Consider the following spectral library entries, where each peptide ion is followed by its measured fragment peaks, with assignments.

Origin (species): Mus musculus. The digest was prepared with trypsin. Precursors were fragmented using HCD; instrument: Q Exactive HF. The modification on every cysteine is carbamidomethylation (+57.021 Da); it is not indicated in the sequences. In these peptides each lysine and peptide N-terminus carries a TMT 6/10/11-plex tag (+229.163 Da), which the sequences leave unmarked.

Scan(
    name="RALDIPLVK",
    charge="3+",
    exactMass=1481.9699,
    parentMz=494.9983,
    MZ=np.array([183.149, 193.639, 195.074, 202.081, 209.129, 211.069, 211.144, 215.089, 215.161, 222.157, 223.144, 229.158, 230.171, 230.177, 248.181, 248.610, 250.608, 257.112, 257.615, 264.120, 266.072, 266.603, 271.702, 273.611, 278.071, 285.700, 294.213, 301.429, 307.221, 312.646, 317.219, 334.208, 343.214, 344.249, 359.799, 368.180, 369.244, 375.187, 376.275, 385.758, 386.271, 399.756, 434.790, 440.282, 448.283, 472.241, 475.344, 477.822, 486.255, 504.824, 531.302, 553.367, 570.393, 587.419, 588.428, 613.435, 668.393, 685.420, 685.481, 725.672, 781.478, 798.503, 798.565, 980.644]),
    h=np.array([24.33, 7.54, 10.82, 6.51, 2.48, 1.60, 13.84, 4.50, 5.47, 2.08, 2.25, 4.15, 26.22, 4.21, 5.62, 2.37, 11.89, 4.40, 7.36, 2.08, 1.72, 2.08, 7.90, 2.39, 6.21, 6.84, 5.09, 10.95, 34.03, 5.55, 1.93, 6.63, 100.00, 2.00, 5.99, 2.35, 6.22, 1.70, 48.73, 2.43, 2.02, 2.01, 9.95, 16.47, 5.94, 7.68, 56.98, 2.22, 2.04, 2.33, 1.91, 6.05, 6.39, 4.77, 24.79, 5.52, 34.99, 51.56, 26.22, 2.41, 1.74, 7.73, 3.91, 2.57]),
    annotation=["internal IP-CO", "b1^2+", "", "", "", "", "internal IP", "", "", "", "", "b2^2+", "tag ion", "", "", "", "", "", "", "", "", "", "", "", "", "b3^2+", "", "", "", "", "", "b4-H2O^2+", "b4^2+", "", "", "", "", "", "y1", "", "b1", "b5^2+", "", "b2-NH3", "b6^2+", "", "y2", "", "", "b7^2+", "", "b3-NH3", "b3", "", "y3", "", "b4-NH3", "b4", "y4", "", "b5-NH3", "b5", "y5", ""]
)
Certainty: near certain

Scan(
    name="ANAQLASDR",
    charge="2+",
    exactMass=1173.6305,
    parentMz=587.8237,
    MZ=np.array([157.108, 158.056, 158.092, 173.150, 175.119, 176.160, 186.087, 186.153, 188.160, 200.103, 203.066, 212.103, 213.754, 213.760, 230.170, 230.176, 242.150, 248.181, 248.187, 248.940, 252.161, 255.109, 257.124, 273.119, 273.212, 290.146, 297.119, 301.207, 301.425, 307.677, 313.187, 314.146, 342.141, 350.194, 360.151, 377.178, 387.255, 415.250, 427.230, 431.188, 439.193, 441.203, 448.215, 458.292, 471.160, 486.287, 503.314, 544.272, 561.299, 597.320, 614.346, 689.357, 699.435, 727.430, 760.394, 798.467, 857.411, 874.437, 945.473, 1000.479, 1000.526, 1002.494, 1016.512, 1019.521]),
    h=np.array([3.93, 4.15, 21.91, 3.78, 100.00, 3.19, 5.65, 7.10, 6.99, 2.90, 4.00, 3.37, 3.53, 15.03, 65.97, 5.82, 3.13, 59.28, 4.53, 5.56, 2.93, 4.58, 4.57, 9.38, 15.31, 5.36, 3.83, 17.79, 6.81, 1.86, 4.85, 12.48, 2.99, 7.04, 8.16, 5.32, 3.66, 26.03, 4.29, 5.22, 3.06, 3.23, 8.26, 10.68, 10.87, 22.80, 11.25, 1.82, 6.62, 3.38, 57.71, 3.79, 3.99, 12.90, 7.57, 8.37, 3.19, 10.41, 8.32, 2.42, 5.04, 4.94, 20.46, 27.03]),
    annotation=["y1-H2O", "", "y1-NH3", "", "y1", "", "internal NA", "", "", "internal AQ", "internal SD", "", "", "", "tag ion", "", "internal QL", "", "", "", "", "", "", "y2-NH3", "a1", "y2", "", "b1", "", "", "internal AQL", "internal NAQ", "", "", "y3-NH3", "y3", "a2", "b2", "internal NAQL", "y4-NH3", "", "", "y4", "a3", "", "b3", "", "y5-NH3", "y5", "b4-NH3", "b4", "y6", "a5", "b5", "y7", "b6", "y8-NH3", "y8", "", "", "b8", "", "", ""]
)
Certainty: near certain

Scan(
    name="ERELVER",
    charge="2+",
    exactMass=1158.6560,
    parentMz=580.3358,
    MZ=np.array([154.061, 155.126, 157.109, 158.093, 158.136, 159.133, 173.150, 175.119, 175.157, 176.160, 188.160, 213.626, 226.119, 227.103, 229.119, 230.171, 248.181, 248.188, 258.161, 269.125, 287.135, 304.162, 308.685, 323.909, 331.218, 359.213, 401.233, 403.231, 414.761, 473.292, 493.281, 498.287, 502.286, 515.314, 516.315, 550.320, 559.325, 571.823, 584.324, 599.335, 616.363, 627.329, 644.357, 645.358, 712.420, 729.447, 740.415, 757.441, 784.432, 828.516, 839.484, 846.436, 856.509, 941.504, 942.506, 944.516, 957.558, 968.533, 984.514, 985.503, 985.563, 987.520, 1002.584, 1003.565]),
    h=np.array([2.99, 2.82, 6.11, 13.24, 3.43, 3.04, 3.31, 100.00, 2.81, 4.35, 2.94, 5.22, 7.56, 3.02, 3.32, 19.04, 32.20, 4.39, 3.23, 8.77, 5.71, 4.63, 3.24, 6.21, 6.42, 9.06, 3.18, 3.35, 5.17, 8.61, 3.57, 5.37, 7.13, 4.01, 11.46, 9.22, 4.97, 25.98, 3.01, 7.07, 3.08, 26.29, 5.22, 8.84, 5.83, 4.47, 26.46, 3.14, 3.98, 5.91, 8.03, 3.52, 4.16, 3.30, 5.84, 3.59, 12.93, 3.85, 5.76, 7.09, 6.15, 5.30, 3.60, 7.11]),
    annotation=["", "", "y1-H2O", "y1-NH3", "", "", "", "y1", "", "", "", "", "", "", "internal VE", "tag ion", "", "", "", "", "y2-NH3", "y2", "", "", "a1", "b1", "y6^2+", "y3", "", "", "b6^2+", "b2-NH3", "", "b2", "y4", "", "", "prec-NH3^2+", "", "", "a3", "b3-NH3", "b3", "y5", "", "a4", "b4-NH3", "b4", "y6-NH3", "a5", "b5-NH3", "", "b5", "", "", "", "", "b6-NH3", "", "", "", "", "", ""]
)
Certainty: near certain

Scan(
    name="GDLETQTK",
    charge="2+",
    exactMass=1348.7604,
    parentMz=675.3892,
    MZ=np.array([120.081, 136.076, 141.141, 158.092, 173.150, 175.119, 175.157, 176.160, 186.153, 188.160, 230.170, 230.176, 246.165, 248.181, 248.187, 250.905, 259.197, 287.191, 288.203, 301.423, 330.234, 331.218, 350.194, 359.213, 376.275, 382.166, 402.218, 405.898, 426.157, 454.265, 458.281, 459.284, 477.323, 487.308, 515.303, 528.171, 560.142, 576.334, 605.383, 616.350, 644.345, 657.510, 683.452, 688.920, 706.430, 717.398, 725.337, 725.367, 745.393, 846.443, 847.282, 873.451, 948.461, 948.558, 992.509, 1019.719, 1115.559, 1175.613, 1191.637, 1192.642, 1194.651, 1195.647, 1243.505, 1286.795]),
    h=np.array([1.90, 2.89, 1.66, 1.85, 3.59, 11.86, 1.95, 2.60, 6.55, 10.70, 100.00, 3.66, 1.94, 34.41, 5.02, 1.70, 2.65, 2.76, 2.72, 13.50, 3.76, 7.07, 2.99, 2.15, 17.72, 2.66, 33.33, 2.00, 2.14, 1.62, 1.90, 2.46, 10.06, 2.40, 6.37, 1.63, 3.63, 1.60, 3.06, 6.07, 18.53, 1.76, 1.65, 1.84, 5.75, 2.03, 2.44, 1.99, 3.36, 1.71, 1.92, 6.68, 2.34, 1.97, 5.60, 1.82, 1.68, 1.60, 7.61, 10.09, 3.71, 8.47, 1.92, 1.98]),
    annotation=["", "", "", "", "", "", "", "", "", "", "tag ion", "", "", "", "", "", "a1", "b1", "", "", "", "", "", "", "y1", "", "b2", "", "", "", "", "", "y2", "a3", "b3", "", "", "", "y3", "a4", "b4", "", "", "", "y4", "a5", "", "", "b5", "", "", "b6", "", "y6", "", "", "", "", "", "", "", "", "", ""]
)
Certainty: near certain